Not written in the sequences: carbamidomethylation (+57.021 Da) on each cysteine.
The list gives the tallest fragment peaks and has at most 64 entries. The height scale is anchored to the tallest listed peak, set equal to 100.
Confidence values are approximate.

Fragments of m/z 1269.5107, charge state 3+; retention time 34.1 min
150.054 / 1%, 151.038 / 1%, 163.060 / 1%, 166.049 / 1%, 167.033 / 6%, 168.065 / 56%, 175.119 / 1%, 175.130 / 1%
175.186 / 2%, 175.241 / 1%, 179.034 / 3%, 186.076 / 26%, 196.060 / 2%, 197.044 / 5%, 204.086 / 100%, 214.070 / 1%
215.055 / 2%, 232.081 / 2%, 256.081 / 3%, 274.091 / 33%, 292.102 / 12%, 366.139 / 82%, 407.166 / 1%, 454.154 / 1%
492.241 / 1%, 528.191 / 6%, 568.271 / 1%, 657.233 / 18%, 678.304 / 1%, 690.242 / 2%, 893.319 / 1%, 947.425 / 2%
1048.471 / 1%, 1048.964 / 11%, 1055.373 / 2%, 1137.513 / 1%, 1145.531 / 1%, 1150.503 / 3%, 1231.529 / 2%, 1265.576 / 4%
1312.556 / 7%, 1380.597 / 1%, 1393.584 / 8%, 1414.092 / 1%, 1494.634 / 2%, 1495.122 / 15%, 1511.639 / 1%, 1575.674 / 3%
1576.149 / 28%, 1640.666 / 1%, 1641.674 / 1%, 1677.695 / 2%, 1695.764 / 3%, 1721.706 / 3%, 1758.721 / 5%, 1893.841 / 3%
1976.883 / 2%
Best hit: DLHSDDNEEESDEVEDNDNDSEM[Oxidation]ERPVNRGGSR
Estimated probability: 60%
Fragment assignments:
150.054 / 1% [unassigned], 151.038 / 1% [unassigned], 163.060 / 1% [unassigned], 166.049 / 1% [unassigned], 167.033 / 6% [unassigned], 168.065 / 56% [unassigned], 175.119 / 1% [y1], 175.130 / 1% [unassigned]
175.186 / 2% [unassigned], 175.241 / 1% [unassigned], 179.034 / 3% [unassigned], 186.076 / 26% [unassigned], 196.060 / 2% [unassigned], 197.044 / 5% [unassigned], 204.086 / 100% [unassigned], 214.070 / 1% [unassigned]
215.055 / 2% [unassigned], 232.081 / 2% [unassigned], 256.081 / 3% [unassigned], 274.091 / 33% [unassigned], 292.102 / 12% [unassigned], 366.139 / 82% [unassigned], 407.166 / 1% [unassigned], 454.154 / 1% [unassigned]
492.241 / 1% [unassigned], 528.191 / 6% [b9++], 568.271 / 1% [unassigned], 657.233 / 18% [unassigned], 678.304 / 1% [unassigned], 690.242 / 2% [unassigned], 893.319 / 1% [unassigned], 947.425 / 2% [unassigned]
1048.471 / 1% [unassigned], 1048.964 / 11% [unassigned], 1055.373 / 2% [b9], 1137.513 / 1% [y20-H2O++], 1145.531 / 1% [unassigned], 1150.503 / 3% [unassigned], 1231.529 / 2% [unassigned], 1265.576 / 4% [unassigned]
1312.556 / 7% [unassigned], 1380.597 / 1% [unassigned], 1393.584 / 8% [unassigned], 1414.092 / 1% [unassigned], 1494.634 / 2% [unassigned], 1495.122 / 15% [unassigned], 1511.639 / 1% [unassigned], 1575.674 / 3% [unassigned]
1576.149 / 28% [unassigned], 1640.666 / 1% [unassigned], 1641.674 / 1% [unassigned], 1677.695 / 2% [y29++], 1695.764 / 3% [unassigned], 1721.706 / 3% [unassigned], 1758.721 / 5% [unassigned], 1893.841 / 3% [unassigned]
1976.883 / 2% [unassigned]

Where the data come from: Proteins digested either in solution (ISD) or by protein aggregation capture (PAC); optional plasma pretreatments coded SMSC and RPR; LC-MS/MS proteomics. Enzyme: trypsin. Precursors were fragmented using HCD.